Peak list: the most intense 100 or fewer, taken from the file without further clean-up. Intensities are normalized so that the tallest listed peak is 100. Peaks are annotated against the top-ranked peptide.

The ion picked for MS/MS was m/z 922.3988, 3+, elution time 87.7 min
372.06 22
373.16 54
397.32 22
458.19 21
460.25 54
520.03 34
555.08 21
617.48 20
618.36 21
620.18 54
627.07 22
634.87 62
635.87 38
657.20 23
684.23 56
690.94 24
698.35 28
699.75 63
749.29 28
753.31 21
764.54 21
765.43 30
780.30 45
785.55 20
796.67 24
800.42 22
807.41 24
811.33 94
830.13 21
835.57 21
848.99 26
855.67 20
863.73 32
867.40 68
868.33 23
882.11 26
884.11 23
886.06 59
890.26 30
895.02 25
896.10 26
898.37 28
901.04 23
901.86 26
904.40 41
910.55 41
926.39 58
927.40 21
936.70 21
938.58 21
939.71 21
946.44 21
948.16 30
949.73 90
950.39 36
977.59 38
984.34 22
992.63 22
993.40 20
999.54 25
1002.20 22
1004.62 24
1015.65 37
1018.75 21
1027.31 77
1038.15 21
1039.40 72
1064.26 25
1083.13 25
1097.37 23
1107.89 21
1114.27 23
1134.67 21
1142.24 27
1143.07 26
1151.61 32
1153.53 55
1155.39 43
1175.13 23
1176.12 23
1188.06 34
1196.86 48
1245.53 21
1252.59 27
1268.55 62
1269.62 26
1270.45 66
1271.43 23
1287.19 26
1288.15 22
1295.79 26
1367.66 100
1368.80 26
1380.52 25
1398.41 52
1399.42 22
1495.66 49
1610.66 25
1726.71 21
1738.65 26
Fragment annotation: 373.16: y3, 460.25: y4, 620.18: y5, 780.30: y6, 867.40: y7, 1027.31: y8, 1155.39: y9, 1270.45: y10, 1398.41: y11, 699.75: y11^2, 749.29: y12^2, 1726.71: y14, 863.73: y14^2, 698.35: b4, 811.33: b5, 926.39: b6, 1039.40: b7, 1268.55: b9, 1367.66: b10, 684.23: b10^2, 1495.66: b11, 1610.66: b12, 1738.65: b13, 949.73: b14^2, 1196.86: b18^2, 1245.53: b19^2, 1188.06: b18-18^2, 1287.19: b20-18^2, 898.37: a6, 1153.53: b8 or b17^2, 868.33: y7 13C, 927.40: b6 13C, 1269.62: b9 13C, 1271.43: y10 13C, 1368.80: b10 13C, 1399.42: y11 13C
Possible peptides: {"(tmt)-AM(ox)YSIDINDVQDQC(cam)SC(cam)C(cam)SPTR": "almost certain, 99%"}
PTMs: a TMT 6/10/11-plex tag on the N-terminus, oxidation on M2, carbamidomethylation on C14, carbamidomethylation on C16 and carbamidomethylation on C17 | Elemental formula: C107[13C]4H178N31[15N]O42S4 | Monoisotopic mass: 2764.1764 Da | Precursor error: -0.7 ppm | Intensity explained: 50% | From protein: von Willebrand factor (VWF, P04275) | Residues: 2758-2778 | Protein's organism: Homo sapiens

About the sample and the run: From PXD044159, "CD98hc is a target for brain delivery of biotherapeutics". The sample is from Homo sapiens. For digestion, trypsin was used. Note that the data were acquired on Orbitrap Fusion with CID fragmentation. Fragment m/z values are accurate only to about 0.5.